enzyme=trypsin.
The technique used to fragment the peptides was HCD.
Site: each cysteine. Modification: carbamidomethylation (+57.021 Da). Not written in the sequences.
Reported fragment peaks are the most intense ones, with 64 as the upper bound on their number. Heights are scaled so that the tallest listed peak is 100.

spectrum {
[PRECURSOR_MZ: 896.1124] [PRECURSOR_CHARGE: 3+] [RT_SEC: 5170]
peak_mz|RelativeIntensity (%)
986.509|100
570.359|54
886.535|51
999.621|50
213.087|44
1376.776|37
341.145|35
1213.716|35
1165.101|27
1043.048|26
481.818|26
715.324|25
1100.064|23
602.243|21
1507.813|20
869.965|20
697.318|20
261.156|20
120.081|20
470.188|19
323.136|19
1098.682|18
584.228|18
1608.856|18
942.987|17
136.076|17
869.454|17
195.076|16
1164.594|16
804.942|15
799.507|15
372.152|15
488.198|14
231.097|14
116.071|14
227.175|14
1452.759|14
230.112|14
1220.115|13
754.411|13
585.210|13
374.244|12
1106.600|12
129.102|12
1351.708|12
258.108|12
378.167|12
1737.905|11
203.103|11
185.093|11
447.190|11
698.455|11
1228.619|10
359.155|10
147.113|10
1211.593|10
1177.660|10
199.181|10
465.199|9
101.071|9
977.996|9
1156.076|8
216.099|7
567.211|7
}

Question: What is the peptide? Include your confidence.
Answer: (ac)-TSQENISFETMYDVLSTKPVLNK
Estimated confidence: almost certain

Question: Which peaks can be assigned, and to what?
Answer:
101.071: imm(Q)
116.071: a1+
120.081: imm(F)
129.102: y1-H2O+
136.076: imm(Y)
147.113: y1+
203.103: a2+
213.087: b2-H2O+
216.099: internal SQ
230.112: internal QE-CO
231.097: b2+
258.108: internal QE
261.156: y2+
341.145: b3-H2O+
359.155: b3+
372.152: internal QEN
374.244: y3+
378.167: internal FET
465.199: internal SFET
470.188: b4-H2O+
488.198: b4+
570.359: y5+
584.228: b5-H2O+
585.210: b5-NH3+
602.243: b5+
697.318: b6-H2O+
698.455: y6+
715.324: b6+
754.411: y13++
799.507: y7+
804.942: y14++
869.454: y15++
886.535: y8+
942.987: y16++
977.996: y17-NH3++
986.509: y17++
999.621: y9+
1043.048: y18++
1098.682: y10+
1100.064: y19++
1156.076: y20-NH3++
1164.594: y20++
1165.101: y20++ 13C
1213.716: y11+
1220.115: y21-NH3++
1228.619: y21++
1376.776: y12+
1507.813: y13+
1608.856: y14+
1737.905: y15+

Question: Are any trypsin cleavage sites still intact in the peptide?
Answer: No missed sites.

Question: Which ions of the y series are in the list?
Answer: y1, y2, y3, y5, y6, y7, y8, y9, y10, y11, y12, y13, y14, y15, y16, y17, y18, y19, y20 and y21.